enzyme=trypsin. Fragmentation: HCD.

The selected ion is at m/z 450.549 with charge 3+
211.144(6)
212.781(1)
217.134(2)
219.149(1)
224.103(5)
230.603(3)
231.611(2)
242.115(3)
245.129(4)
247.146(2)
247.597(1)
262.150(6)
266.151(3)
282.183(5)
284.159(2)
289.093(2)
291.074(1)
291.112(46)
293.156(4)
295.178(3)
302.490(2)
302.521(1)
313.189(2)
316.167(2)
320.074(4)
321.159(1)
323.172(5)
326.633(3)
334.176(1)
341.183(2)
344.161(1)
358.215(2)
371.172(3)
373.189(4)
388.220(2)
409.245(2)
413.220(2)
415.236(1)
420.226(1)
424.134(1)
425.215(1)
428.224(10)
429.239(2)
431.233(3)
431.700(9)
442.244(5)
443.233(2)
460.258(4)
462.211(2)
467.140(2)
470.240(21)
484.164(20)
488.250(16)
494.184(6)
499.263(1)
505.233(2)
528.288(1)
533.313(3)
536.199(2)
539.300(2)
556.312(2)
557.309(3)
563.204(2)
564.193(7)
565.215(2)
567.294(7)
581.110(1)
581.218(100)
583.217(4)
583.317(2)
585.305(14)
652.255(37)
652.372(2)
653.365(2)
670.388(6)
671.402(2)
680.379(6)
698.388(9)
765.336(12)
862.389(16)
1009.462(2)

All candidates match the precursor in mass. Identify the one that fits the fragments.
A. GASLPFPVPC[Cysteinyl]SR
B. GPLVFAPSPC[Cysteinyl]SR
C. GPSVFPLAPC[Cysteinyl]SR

Best fit: C
b and y ions with a match: 4 for A, 4 for B and 16 for C.

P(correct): 90%
Peaks accounted for:
m/z 211.144: int PL
m/z 217.134: int FP-28
m/z 219.149: int VF-28
m/z 224.103: b_3-18
m/z 242.115: b_3
m/z 245.129: int FP
m/z 247.146: int VF
m/z 262.150: y_2
m/z 266.151: int PSV-18
m/z 282.183: int PLA
m/z 284.159: int PSV
m/z 291.112: y_4^2
m/z 313.189: a_4
m/z 316.167: int SVF-18
m/z 320.074: int PC[Cysteinyl]
m/z 323.172: b_4-18
m/z 326.633: y_5^2
m/z 334.176: int SVF
m/z 341.183: b_4
m/z 358.215: int FPL
m/z 431.233: int PSVF
m/z 431.700: y_7^2
m/z 460.258: a_5
m/z 467.140: y_3-17
m/z 470.240: b_5-18
m/z 484.164: y_3
m/z 488.250: b_5
m/z 505.233: y_8^2
m/z 557.309: a_6
m/z 563.204: y_4-18
m/z 564.193: y_4-17
m/z 567.294: b_6-18
m/z 581.218: y_4
m/z 585.305: b_6
m/z 652.255: y_5
m/z 670.388: a_7
m/z 680.379: b_7-18
m/z 698.388: b_7
m/z 765.336: y_6
m/z 862.389: y_7
m/z 1009.462: y_8